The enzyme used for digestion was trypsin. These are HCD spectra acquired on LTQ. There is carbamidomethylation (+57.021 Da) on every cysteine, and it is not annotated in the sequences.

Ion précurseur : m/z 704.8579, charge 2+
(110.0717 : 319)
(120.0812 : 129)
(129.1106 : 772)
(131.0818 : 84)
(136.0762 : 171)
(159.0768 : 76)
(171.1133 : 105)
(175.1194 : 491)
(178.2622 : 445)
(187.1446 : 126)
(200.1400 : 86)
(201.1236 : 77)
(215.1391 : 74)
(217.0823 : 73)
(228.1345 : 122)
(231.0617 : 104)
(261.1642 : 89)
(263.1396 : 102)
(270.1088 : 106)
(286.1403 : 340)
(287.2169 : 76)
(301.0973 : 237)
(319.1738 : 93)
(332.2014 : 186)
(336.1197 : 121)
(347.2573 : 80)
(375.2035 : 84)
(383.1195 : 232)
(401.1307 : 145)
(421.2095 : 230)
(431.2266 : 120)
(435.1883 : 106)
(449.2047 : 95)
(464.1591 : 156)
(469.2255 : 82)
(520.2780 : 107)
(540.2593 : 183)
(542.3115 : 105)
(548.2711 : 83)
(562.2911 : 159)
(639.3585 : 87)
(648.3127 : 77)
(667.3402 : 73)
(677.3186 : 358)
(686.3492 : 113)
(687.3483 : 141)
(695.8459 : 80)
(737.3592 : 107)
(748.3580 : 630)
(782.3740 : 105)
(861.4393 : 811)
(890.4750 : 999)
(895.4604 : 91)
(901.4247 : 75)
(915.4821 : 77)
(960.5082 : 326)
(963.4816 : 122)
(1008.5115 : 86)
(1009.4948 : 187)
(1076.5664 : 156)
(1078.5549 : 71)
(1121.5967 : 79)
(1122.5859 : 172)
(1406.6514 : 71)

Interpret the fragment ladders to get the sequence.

Neutral mass 1407.701 Da (precursor m/z 704.8579, 2+).

y series | from C-terminus | start H2O + H+ (19.018):
y1 175.1194: +156.1016 = R
y3 469.2255: +294.1061 = possibly F + M(+15.99), or M + Y (order not shown)
y4 540.2593: +71.0338 = A
y5 677.3186: +137.0593 = H
y6 748.3580: +71.0394 = A
y7 861.4393: +113.0813 = L/I
y8 960.5082: +99.0689 = V
From the final y ion to the whole peptide (MH+): 448.20 = residues not identified by this step

b ladder from the N-terminus, baseline proton = 1.007:
b2 171.1133: +170.1060 = possibly A + V, or G + L/I (order not shown)
b3 286.1403: +115.0270 = D
b4 449.2047: +163.0644 = Y
b5 548.2711: +99.0664 = V

Combined: [gap 170.1060]DYVLAHA[gap 294.1061]R. These steps give only the mass of each gap. I and L are not distinguished.

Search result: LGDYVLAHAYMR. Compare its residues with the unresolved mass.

- LG: calculated 170.106, observed 170.1060
- YM: calculated 294.104, observed 294.1061
Whole peptide: calculated 1407.697 Da, measured 1407.701.

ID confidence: 99%
Fragment ions: y1 (175.12) | y3 (469.23) | y4 (540.26) | y5 (677.32) | y6 (748.36) | y7 (861.44) | y7^2+ (431.23) | y8 (960.51) | y9^2+ (562.29) | y11^2+ (648.31) | b2 (171.11) | b3 (286.14) | b4 (449.20) | b5 (548.27) | a4 (421.21) | a5 (520.28) | precursor-18^2+ (695.85) | int(GDY) (336.12) | int(GDYV) (435.19) | immonium H (110.07) | immonium Y (136.08)